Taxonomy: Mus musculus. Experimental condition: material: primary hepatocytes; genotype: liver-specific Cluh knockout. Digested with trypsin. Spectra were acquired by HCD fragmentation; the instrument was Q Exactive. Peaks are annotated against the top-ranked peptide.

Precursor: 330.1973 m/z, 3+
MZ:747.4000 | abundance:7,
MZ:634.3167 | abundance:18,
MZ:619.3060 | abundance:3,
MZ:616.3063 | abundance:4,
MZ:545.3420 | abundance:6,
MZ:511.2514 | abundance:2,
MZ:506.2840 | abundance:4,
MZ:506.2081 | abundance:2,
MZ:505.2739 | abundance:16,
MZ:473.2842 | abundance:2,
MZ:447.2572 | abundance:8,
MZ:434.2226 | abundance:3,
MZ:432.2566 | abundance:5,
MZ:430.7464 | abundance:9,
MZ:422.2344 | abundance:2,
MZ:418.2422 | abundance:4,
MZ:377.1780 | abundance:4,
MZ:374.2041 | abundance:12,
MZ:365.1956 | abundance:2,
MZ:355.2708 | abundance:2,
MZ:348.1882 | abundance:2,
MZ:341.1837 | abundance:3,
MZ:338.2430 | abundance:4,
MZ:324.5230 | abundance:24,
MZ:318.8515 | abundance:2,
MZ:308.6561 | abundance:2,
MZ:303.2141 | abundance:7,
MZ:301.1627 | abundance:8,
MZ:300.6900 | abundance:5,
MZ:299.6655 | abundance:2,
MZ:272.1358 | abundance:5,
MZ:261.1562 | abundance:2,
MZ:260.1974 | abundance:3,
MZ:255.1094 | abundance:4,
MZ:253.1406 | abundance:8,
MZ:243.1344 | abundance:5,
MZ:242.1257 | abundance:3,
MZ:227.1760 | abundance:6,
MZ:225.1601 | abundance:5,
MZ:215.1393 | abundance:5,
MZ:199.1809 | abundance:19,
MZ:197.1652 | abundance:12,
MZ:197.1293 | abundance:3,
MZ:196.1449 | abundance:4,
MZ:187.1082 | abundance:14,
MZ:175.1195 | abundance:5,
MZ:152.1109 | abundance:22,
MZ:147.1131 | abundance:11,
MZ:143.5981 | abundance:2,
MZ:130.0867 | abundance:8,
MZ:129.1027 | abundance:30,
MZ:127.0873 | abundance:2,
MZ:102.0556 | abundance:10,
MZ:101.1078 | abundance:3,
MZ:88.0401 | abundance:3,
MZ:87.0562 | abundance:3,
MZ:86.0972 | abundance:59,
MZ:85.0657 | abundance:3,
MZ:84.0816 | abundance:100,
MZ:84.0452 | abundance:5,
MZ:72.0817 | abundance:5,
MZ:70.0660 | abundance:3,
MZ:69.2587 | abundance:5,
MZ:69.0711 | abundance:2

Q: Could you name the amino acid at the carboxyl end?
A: Lysine, K.

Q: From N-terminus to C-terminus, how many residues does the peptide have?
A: A total of 8 residues.

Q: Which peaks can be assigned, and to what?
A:
| m/z | ion |
|---|---|
| 147.1131 | y1 +K |
| 303.2141 | y2 +R |
| 152.1109 | y2^2 |
| 418.2422 | y3 +D |
| 505.2739 | y4 +S |
| 253.1406 | y4^2 |
| 634.3167 | y5 +E |
| 747.4000 | y6 +L |
| 374.2041 | y6^2 |
| 430.7464 | y7^2 +I |
| 355.2708 | b3 +KIL |
| 129.1027 | y1-H2O |
| 130.0867 | y1-NH3 |
| 143.5981 | y2-NH3^2 |
| 616.3063 | y5-H2O |
| 308.6561 | y5-H2O^2 |
| 365.1956 | y6-H2O^2 |
| 422.2344 | y7-NH3^2 |
| 225.1601 | b2-NH3 |
| 338.2430 | b3-NH3 |
| 101.1078 | a1 |
| 324.5230 | precursor-NH3^3 |
| 199.1809 | int IL-CO |
| 215.1393 | int LE-CO |
| 227.1760 | int IL |
| 243.1344 | int LE |
| 272.1358 | int DR |
| 84.0452 | imm E-H2O |
| 84.0816 | imm K-NH3 |
| 86.0972 | imm L/I |
| 88.0401 | imm D |
| 102.0556 | imm E |

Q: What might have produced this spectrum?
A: KILESDRK [near certain]

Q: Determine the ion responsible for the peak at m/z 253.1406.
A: The signal at m/z 253.1406 corresponds to y4^2, namely the last 4 residues (SDRK), charge 2+.

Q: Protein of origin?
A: Carbamoyl-phosphate synthase [ammonia], mitochondrial (Cps1, Q8C196), residues 280 to 287.